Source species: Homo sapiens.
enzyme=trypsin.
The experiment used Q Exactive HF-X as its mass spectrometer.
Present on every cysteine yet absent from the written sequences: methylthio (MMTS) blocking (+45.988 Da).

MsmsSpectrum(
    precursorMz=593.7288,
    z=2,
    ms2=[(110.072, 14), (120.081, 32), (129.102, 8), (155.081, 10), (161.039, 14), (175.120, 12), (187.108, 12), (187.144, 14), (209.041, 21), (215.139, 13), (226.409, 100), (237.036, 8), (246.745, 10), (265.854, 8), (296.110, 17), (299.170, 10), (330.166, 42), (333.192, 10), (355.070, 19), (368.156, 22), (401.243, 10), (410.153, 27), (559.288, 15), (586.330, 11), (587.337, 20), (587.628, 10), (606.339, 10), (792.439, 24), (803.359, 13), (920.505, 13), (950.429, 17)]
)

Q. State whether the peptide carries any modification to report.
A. No, there is none to report.

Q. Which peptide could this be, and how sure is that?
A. SCFEDPEWK (0.99)

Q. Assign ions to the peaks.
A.
mz,ion
120.081,immonium F
129.102,y1-H2O
209.041,a2
237.036,b2
333.192,y2
559.288,y4
803.359,y6
950.429,y7

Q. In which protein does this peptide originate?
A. Myb-binding protein 1A (MYBBP1A, Q9BQG0), residues 1045 to 1053.

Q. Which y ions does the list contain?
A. y2, y4, y6 and y7.